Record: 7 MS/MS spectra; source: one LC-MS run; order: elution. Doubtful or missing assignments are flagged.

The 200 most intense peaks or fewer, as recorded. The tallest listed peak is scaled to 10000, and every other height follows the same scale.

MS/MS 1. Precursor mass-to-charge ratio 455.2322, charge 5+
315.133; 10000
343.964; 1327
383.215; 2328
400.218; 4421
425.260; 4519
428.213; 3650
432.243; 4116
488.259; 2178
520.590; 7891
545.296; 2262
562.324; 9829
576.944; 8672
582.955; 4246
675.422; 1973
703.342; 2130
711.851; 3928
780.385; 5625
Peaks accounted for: b4 = 315.13 | a5 = 400.22 | y3 = 425.26 | b5 = 428.21 | y7²⁺ = 432.24 | y12³⁺ = 520.59 | y4-NH3 = 545.30 | y4 = 562.32 | y11-NH3²⁺ = 703.34 | y11²⁺ = 711.85 | y12²⁺ = 780.39
Ranking:
* AGADIVSVHC[+71.0371]EQQSTIHLHR [90%]
Precursor neutral mass: 2271.125 Da

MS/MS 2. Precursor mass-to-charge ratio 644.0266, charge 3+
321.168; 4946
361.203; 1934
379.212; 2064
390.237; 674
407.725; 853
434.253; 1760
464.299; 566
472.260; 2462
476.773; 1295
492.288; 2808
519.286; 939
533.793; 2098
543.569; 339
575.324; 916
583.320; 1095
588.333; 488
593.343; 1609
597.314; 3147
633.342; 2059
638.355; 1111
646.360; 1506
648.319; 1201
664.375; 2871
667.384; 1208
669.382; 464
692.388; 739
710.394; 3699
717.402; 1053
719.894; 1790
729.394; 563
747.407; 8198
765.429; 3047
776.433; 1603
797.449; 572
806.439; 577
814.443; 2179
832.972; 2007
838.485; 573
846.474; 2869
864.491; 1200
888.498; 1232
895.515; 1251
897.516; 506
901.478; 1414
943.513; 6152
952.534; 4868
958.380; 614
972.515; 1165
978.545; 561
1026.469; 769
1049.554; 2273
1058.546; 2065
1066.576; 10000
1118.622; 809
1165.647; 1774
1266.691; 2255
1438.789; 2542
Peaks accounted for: b3-H2O = 361.20 | b3 = 379.21 | y3 = 434.25 | a4 = 464.30 | y8²⁺ = 476.77 | b4 = 492.29 | y9²⁺ = 533.79 | b5-H2O = 575.32 | y10²⁺ = 583.32 | b5 = 593.34 | y4 = 597.31 | parent-NH3³⁺ = 638.36 | b6-H2O = 646.36 | b6 = 664.38 | b13²⁺ = 667.38 | y12²⁺ = 669.38 | y5 = 710.39 | y13²⁺ = 719.89 | b7-H2O = 747.41 | b7 = 765.43 | y14²⁺ = 776.43 | y15²⁺ = 832.97 | y6 = 838.49 | b8-H2O = 846.47 | b8 = 864.49 | y16-NH3²⁺ = 888.50 | y7 = 895.52 | y8 = 952.53 | b9 = 978.55 | y9-NH3 = 1049.55 | y9 = 1066.58 | y10 = 1165.65 | y11 = 1266.69 | y13 = 1438.79
Ranking:
* HQLITATVNGGKLYIC[+71.0371]K [90%]
Precursor neutral mass: 1929.058 Da

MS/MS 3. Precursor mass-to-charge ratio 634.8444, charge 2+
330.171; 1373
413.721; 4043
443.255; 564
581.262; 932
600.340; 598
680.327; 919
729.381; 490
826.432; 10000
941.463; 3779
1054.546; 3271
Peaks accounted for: y8²⁺ = 413.72 | b4 = 443.26 | internal PEDPAA = 581.26 | y6 = 600.34 | y7 = 729.38 | y8 = 826.43 | y9 = 941.46 | y10 = 1054.55
Ranking:
* ITLDPEDPAAVK [90%]
Chemical formula: C56H93N13O20; Mass error: +6.5 ppm; Explained intensity: 91%; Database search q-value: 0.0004; Precursor neutral mass: 1267.674 Da; Order not shown by the fragments: I1-T2, D7-K12

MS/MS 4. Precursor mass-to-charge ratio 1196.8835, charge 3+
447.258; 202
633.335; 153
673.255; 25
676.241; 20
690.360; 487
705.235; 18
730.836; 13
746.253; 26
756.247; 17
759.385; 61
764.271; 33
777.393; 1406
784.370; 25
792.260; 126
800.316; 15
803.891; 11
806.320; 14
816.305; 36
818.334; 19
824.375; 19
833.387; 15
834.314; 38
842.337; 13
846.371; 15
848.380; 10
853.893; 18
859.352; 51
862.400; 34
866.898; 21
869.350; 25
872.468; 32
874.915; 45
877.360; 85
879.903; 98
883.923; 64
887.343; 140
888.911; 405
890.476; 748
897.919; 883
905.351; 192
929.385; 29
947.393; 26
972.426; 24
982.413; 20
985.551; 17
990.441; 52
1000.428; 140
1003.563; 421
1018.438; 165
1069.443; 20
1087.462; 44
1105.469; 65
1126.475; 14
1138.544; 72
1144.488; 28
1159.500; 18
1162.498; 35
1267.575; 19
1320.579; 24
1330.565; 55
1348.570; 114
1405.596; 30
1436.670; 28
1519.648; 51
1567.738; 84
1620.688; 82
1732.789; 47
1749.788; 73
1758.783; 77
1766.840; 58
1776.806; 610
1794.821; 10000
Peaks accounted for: y15-H2O²⁺ = 888.91 | y15²⁺ = 897.92 | b16-H2O = 1776.81 | b16 = 1794.82
Ranking:
* FADFNLMPPDWGANFAPWVSTMAQAYPC[+71.0371]LEK [40%]
Precursor neutral mass: 3587.629 Da

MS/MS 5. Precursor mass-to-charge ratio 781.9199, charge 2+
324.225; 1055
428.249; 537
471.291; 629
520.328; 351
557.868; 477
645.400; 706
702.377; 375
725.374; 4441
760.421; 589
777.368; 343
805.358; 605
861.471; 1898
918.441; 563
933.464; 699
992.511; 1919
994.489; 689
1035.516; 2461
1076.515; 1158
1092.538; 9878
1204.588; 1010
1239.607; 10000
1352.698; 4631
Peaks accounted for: b3 = 324.23 | b4 = 471.29 | y6 = 645.40 | b6 = 702.38 | y13²⁺ = 725.37 | y7 = 760.42 | y8 = 861.47 | b8 = 918.44 | y9 = 1035.52 | b10 = 1076.52 | y10 = 1092.54 | b11 = 1204.59 | y11 = 1239.61 | y12 = 1352.70
Ranking:
* LPLFGC[+71.0371]TDSAQVLK [90%]
Precursor neutral mass: 1561.825 Da

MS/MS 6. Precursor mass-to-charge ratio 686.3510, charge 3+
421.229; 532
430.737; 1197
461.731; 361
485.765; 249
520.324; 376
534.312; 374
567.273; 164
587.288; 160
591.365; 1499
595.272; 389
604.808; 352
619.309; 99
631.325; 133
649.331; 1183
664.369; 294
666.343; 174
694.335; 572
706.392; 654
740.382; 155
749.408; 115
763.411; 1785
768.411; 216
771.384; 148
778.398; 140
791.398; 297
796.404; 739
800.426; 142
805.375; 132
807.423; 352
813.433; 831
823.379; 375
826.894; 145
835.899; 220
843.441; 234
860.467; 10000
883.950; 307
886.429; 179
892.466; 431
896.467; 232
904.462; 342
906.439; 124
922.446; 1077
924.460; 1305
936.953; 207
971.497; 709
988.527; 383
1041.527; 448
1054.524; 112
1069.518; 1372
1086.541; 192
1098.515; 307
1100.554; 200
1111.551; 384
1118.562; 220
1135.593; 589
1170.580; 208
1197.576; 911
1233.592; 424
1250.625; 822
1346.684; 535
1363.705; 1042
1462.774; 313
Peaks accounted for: y8²⁺ = 430.74 | b8²⁺ = 461.73 | y9-H2O²⁺ = 485.77 | y4 = 520.32 | a5 = 567.27 | internal PGDAFV = 587.29 | y5 = 591.37 | b5 = 595.27 | internal PSHVLD = 649.33 | a6 = 666.34 | b6 = 694.34 | y6 = 706.39 | y7 = 763.41 | y14²⁺ = 800.43 | b7 = 807.42 | y8-NH3 = 843.44 | y8 = 860.47 | y16-NH3²⁺ = 883.95 | y16²⁺ = 892.47 | b8 = 922.45 | y9-NH3 = 971.50 | y9 = 988.53 | a9 = 1041.53 | b9 = 1069.52 | y10-NH3 = 1118.56 | y10 = 1135.59 | b10 = 1197.58 | y11-NH3 = 1233.59 | y11 = 1250.63 | y12-NH3 = 1346.68 | y12 = 1363.71 | y13 = 1462.77
Ranking:
* VC[+71.0371]PSHVLDFQPGDAFVVR [90%]
Precursor neutral mass: 2056.031 Da

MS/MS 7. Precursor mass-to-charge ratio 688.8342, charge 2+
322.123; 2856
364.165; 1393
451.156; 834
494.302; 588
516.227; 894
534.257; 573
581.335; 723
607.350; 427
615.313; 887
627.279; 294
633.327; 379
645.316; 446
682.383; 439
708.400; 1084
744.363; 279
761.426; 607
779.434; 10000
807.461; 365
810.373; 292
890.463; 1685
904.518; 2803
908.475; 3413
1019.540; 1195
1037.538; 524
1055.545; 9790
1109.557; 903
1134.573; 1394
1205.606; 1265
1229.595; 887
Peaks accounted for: b2 = 322.12 | y4 = 494.30 | internal PTSFT = 534.26 | y5 = 581.34 | internal PTSFTV = 633.33 | y6 = 682.38 | y7-H2O = 761.43 | y7 = 779.43 | y8-H2O = 890.46 | y8 = 908.48 | y9-H2O = 1037.54 | y9 = 1055.55 | y10 = 1229.60
Ranking:
* FC[+71.0371]FEPTSFTVK [90%]
Precursor neutral mass: 1375.654 Da

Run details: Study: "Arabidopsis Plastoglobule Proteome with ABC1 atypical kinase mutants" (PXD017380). The sample was sourced from Arabidopsis thaliana. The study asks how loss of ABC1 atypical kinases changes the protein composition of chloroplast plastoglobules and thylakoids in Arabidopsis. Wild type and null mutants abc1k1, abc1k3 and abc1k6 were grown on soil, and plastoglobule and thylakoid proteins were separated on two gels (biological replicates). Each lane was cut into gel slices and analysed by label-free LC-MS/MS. Recorded for this sample: strain: Col-0; time: 2.5 weeks growth; medium: soil, 16 hour photoperiod. The enzyme used for digestion was trypsin. For these measurements the instrument was Q Exactive.